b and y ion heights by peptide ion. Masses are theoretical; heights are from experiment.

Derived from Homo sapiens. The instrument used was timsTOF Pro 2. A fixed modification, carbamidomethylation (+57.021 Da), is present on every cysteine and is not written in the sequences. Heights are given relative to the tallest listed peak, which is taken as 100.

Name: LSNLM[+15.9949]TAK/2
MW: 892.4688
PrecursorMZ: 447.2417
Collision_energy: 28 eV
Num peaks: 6
319.1976 37 y3
466.2330 42 y4
579.3171 28 y5
676.3334 74 b6
693.3600 56 y6
780.3920 100 y7

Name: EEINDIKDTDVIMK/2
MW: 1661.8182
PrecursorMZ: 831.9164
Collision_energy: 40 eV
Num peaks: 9
601.2464 90 b5
714.3304 71 b6
821.4073 57 y7
949.5023 62 y8
1062.5863 63 y9
1173.5270 100 b10
1177.6133 60 y10
1272.5955 15 b11
1291.6562 12 y11

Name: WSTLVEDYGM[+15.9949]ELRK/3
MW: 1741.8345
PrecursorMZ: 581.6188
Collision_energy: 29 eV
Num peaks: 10
578.7688 49 y9++
628.3030 45 y10++
684.8450 30 y11++
735.3689 100 y12++
749.3975 21 y6
778.8849 40 y13++
798.8718 53 b13++
912.4608 49 y7
1027.4877 26 y8
1156.5303 29 y9

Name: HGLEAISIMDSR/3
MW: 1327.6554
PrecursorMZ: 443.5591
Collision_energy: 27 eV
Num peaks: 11
262.1510 99 y2
354.6874 40 b7++
377.1779 50 y3
437.2143 46 b4
508.2184 100 y4
508.2514 24 b5
621.3025 57 y5
621.3355 80 b6
708.3345 49 y6
708.3675 34 b7
821.4516 18 b8

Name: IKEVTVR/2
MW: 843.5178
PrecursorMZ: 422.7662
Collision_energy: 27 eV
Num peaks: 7
274.1874 32 y2
375.2350 35 y3
474.3035 27 y4
571.3450 100 b5
603.3461 27 y5
670.4134 22 b6
731.4410 33 y6